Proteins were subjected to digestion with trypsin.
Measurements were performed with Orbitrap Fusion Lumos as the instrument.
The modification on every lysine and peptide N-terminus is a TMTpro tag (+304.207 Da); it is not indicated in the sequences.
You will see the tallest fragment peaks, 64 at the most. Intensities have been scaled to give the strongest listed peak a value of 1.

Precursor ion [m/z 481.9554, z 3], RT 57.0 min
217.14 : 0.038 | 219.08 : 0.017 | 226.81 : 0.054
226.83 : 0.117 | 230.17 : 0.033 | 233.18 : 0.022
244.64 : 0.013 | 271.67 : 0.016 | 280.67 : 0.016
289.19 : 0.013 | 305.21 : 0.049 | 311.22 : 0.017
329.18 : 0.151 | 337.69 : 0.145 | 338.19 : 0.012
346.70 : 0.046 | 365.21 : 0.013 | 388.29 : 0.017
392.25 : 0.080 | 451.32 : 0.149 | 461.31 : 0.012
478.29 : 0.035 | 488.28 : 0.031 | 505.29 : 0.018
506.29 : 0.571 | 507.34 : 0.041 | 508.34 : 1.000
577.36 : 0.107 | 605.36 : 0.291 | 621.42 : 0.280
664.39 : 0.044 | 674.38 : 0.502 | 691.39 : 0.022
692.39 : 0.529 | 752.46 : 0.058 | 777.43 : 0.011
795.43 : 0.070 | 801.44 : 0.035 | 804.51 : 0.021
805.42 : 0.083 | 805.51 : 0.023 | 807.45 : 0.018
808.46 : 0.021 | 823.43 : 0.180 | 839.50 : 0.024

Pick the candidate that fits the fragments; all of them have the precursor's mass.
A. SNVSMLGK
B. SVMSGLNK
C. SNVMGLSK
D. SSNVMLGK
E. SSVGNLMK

A.

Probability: 99%
Interpreted peaks:
* 219.08 = internal-SM
* 305.21 = cleaved tag
* 311.22 = y3(2+)
* 392.25 = b1
* 451.32 = y1
* 478.29 = a2
* 488.28 = b2-18
* 506.29 = b2
* 508.34 = y2
* 577.36 = a3
* 605.36 = b3
* 621.42 = y3
* 664.39 = a4
* 674.38 = b4-18
* 692.39 = b4
* 752.46 = y4
* 795.43 = a5
* 805.42 = b5-18
* 823.43 = b5
* 839.50 = y5